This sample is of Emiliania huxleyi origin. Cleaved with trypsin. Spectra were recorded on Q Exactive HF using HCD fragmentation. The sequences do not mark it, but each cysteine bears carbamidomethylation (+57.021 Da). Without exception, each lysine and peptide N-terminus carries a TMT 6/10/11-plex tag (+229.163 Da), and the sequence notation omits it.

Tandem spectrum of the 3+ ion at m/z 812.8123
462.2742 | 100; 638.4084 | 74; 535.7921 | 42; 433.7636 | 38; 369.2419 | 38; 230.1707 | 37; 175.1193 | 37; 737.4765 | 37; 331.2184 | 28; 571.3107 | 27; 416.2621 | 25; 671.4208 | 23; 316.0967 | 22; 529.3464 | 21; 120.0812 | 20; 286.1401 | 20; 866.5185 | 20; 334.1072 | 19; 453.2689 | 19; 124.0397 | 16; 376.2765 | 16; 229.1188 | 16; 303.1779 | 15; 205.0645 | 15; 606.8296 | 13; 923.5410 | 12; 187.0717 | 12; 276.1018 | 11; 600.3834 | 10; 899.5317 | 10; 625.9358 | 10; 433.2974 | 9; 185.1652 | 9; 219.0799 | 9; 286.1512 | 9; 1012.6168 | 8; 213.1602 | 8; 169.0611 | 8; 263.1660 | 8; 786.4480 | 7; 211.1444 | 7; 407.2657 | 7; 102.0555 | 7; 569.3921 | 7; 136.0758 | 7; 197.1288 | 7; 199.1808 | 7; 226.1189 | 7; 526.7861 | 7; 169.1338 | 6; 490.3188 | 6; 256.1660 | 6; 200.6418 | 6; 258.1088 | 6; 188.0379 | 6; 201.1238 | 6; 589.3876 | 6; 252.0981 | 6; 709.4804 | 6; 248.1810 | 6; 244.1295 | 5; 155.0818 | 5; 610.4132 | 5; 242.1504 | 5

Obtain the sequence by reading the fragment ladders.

The uncharged mass of the precursor at m/z 812.8123 (3+) is 2435.415 Da.

y-ion series, C-terminus onward, starting at 19.018 (water plus a proton):
y1 175.1193: +156.1015 = R
y2 303.1779: +128.0586 = Q
y3 416.2621: +113.0842 = L/I
y4 529.3464: +113.0843 = L/I
y5 600.3834: +71.0370 = A
y6 671.4208: +71.0374 = A
y7 786.4480: +115.0272 = D
y8 899.5317: +113.0837 = L/I
y9 1012.6168: +113.0851 = L/I
From the end of the y ladder to the whole peptide (MH+): 1423.81 = residues not identified by this step

From the N-terminus, the b series, with one proton (1.007) as its origin:
b1 331.2184: +330.2111 = T with the terminal +229.16
b? 638.4084: +307.1900 = residues not identified by this step
b? 737.4765: +99.0681 = V
b? 866.5185: +129.0420 = E
b? 923.5410: +57.0225 = G

The complement of y 1012.6168 lies 501.27 from b 923.5410: residues not identified by this step

Partial sequence: T[307.1900 Da]VEG[501.27 Da]LLDAALLQR. Mass does not tell L from I, so L stands for either.

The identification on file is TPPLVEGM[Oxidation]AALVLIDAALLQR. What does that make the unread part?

PPL accounts for the 307.1900 gap (calc. 307.190).
M[Oxidation]AALV accounts for the 501.27 gap (calc. 501.262).
The peptide's calculated mass is 2435.402 Da.

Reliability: 0.99
Peak assignments: 175.1193: y1 +R, 303.1779: y2 +Q, 416.2621: y3 +L, 529.3464: y4 +L, 600.3834: y5 +A, 671.4208: y6 +A, 786.4480: y7 +D, 899.5317: y8 +I, 1012.6168: y9 +L, 331.2184: b1 +T, 638.4084: b4 +PPL, 737.4765: b5 +V, 866.5185: b6 +E, 923.5410: b7 +G, 286.1512: y2-17, 610.4132: a4, 709.4804: a5, 256.1660: internal AAL, 258.1088: internal DAA, 276.1018: internal GM[Oxidation]A, 286.1401: internal VEG, 316.0967: internal EGM[Oxidation]-18, 334.1072: internal EGM[Oxidation], 407.2657: internal PPLV, 102.0555: imm E, 230.1707: intact tag